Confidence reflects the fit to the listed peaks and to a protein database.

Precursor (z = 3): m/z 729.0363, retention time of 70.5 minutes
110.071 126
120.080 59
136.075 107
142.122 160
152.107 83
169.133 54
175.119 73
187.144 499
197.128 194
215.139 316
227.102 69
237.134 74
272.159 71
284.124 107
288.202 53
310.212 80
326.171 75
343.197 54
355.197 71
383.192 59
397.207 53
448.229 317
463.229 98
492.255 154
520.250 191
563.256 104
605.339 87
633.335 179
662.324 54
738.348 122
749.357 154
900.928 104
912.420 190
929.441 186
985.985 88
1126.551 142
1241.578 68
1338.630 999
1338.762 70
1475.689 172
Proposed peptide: LTLGPEVHPDTIYSVDWSR
Confidence in the match: 0.99
Alternatives: none in contention
Calculated monoisotopic mass: 2184.0851 Da; Matched intensity: 79%; Bond coverage: 13 of 18; Species: Homo sapiens; Observed mass: 2184.087 Da
Identified fragments: {"110.071": "imm(H)", "136.075": "imm(Y)", "175.119": "y1", "187.144": "a2", "197.128": "b2-H2O", "215.139": "b2", "227.102": "internal-PE", "237.134": "internal-VH", "272.159": "internal-TLG", "284.124": "internal-GPE", "310.212": "b3-H2O", "326.171": "internal-PEV", "383.192": "internal-GPEV", "397.207": "internal-LGPE", "448.229": "y3", "463.229": "internal-PEVH", "563.256": "y4", "662.324": "y5", "738.348": "y12++", "749.357": "y6", "900.928": "y15++", "912.420": "y7", "929.441": "y16++", "985.985": "y17++", "1126.551": "y9", "1241.578": "y10", "1338.630": "y11", "1475.689": "y12"}

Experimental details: Species: Homo sapiens. The sample: clinical group: histologically normal; time: adult; material: B cells; extract: basic reversed-phase peptide fractionation; method: basic reversed-phase fractionation, LTQ Orbitrap Elite; fraction: 17. The spectra were recorded with HCD fragmentation.